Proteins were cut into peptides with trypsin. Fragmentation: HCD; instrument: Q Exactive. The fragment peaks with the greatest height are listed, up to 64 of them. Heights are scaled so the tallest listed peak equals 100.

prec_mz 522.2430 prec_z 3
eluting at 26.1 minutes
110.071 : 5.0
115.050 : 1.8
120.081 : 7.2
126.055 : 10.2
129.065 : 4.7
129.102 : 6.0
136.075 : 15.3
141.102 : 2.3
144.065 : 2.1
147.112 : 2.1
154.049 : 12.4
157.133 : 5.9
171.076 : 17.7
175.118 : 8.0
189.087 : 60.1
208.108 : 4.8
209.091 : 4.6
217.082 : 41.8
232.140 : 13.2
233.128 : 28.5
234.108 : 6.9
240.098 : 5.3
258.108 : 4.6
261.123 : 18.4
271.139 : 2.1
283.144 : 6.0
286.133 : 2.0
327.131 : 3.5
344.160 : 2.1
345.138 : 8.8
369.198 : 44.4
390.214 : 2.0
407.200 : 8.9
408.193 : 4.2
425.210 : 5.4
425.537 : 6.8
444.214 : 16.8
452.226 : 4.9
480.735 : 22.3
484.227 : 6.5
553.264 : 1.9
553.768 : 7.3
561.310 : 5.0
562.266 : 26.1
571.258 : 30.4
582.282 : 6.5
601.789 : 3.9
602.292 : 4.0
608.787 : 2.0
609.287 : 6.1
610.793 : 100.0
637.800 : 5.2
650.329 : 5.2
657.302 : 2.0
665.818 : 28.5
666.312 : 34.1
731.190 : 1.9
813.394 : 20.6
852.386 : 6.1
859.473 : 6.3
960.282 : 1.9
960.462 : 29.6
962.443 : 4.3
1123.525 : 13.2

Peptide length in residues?
The peptide is 12 residues long.

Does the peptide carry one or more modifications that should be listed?
Yes, specifically a diglycine remnant of ubiquitin on K7.

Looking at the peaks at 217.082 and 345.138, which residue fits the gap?
The separation is 128.056, consistent with glutamine (Q) at residue mass 128.059.

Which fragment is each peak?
[(610.793, "y9(2+)"), (189.087, "a2"), (369.198, "y3"), (217.082, "b2"), (666.312, "y10-NH3(2+)"), (571.258, "y5"), (960.462, "y7"), (233.128, "internal PY-CO"), (665.818, "y10-H2O(2+)"), (562.266, "y8(2+)"), (480.735, "y7(2+)"), (813.394, "y6"), (261.123, "internal PY"), (136.075, "imm(Y)"), (1123.525, "y8"), (232.140, "y2"), (407.200, "y6(2+)"), (345.138, "b3"), (175.118, "y1"), (120.081, "imm(F)"), (484.227, "y4"), (852.386, "internal PYFK(gg)SD"), (240.098, "internal EQ-H2O"), (650.329, "internal PYFK(gg)"), (110.071, "imm(H)"), (258.108, "internal EQ"), (408.193, "internal PYF"), (602.292, "y9-H2O(2+) iso1"), (601.789, "y9-H2O(2+)"), (327.131, "b3-H2O"), (390.214, "internal FK(gg)"), (286.133, "y5(2+)"), (553.264, "y8-H2O(2+)")]

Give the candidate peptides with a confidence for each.
SEQPYFK(gg)SDHGR
Estimated confidence: 0.99

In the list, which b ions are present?
b2 and b3.

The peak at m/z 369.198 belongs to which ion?
The ion y3 gives the peak at m/z 369.198; it corresponds to the last 3 residues (HGR), charge 1+.